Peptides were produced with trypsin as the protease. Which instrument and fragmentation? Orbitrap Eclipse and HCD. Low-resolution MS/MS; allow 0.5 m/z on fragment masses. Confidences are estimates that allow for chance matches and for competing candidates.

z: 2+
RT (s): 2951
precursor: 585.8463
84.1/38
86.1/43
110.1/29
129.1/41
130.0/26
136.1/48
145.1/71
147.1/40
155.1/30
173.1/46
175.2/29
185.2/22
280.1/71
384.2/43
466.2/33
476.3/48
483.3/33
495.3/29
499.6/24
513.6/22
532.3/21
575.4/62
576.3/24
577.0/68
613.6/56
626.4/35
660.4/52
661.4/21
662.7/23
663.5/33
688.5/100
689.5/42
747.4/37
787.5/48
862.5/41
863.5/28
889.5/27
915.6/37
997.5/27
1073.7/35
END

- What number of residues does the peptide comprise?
  Peptide length = 11 residues.

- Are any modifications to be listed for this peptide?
  The answer is no.

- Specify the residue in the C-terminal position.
  Arginine [R].

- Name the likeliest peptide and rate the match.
  PGTQVIVLSTR (99%)

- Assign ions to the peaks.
  175.2 -> y1; 476.3 -> y4; 575.4 -> y5; 688.5 -> y6; 787.5 -> y7; 915.6 -> y8; 1073.7 -> y10; 155.1 -> b2; 384.2 -> b4; 483.3 -> b5; 466.2 -> b5-NH3; 577.0 -> prec-H2O++; 86.1 -> immonium L/I; 576.3 -> y5 13C; 689.5 -> y6 13C

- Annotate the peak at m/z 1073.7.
  At m/z 1073.7 the ion is y10, which denotes the last 10 residues (GTQVIVLSTR), charge 1+.

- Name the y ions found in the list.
  y1, y4, y5, y6, y7, y8 and y10.

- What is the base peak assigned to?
  For m/z 688.5, the assignment is y6: the last 6 residues (IVLSTR), charge 1+.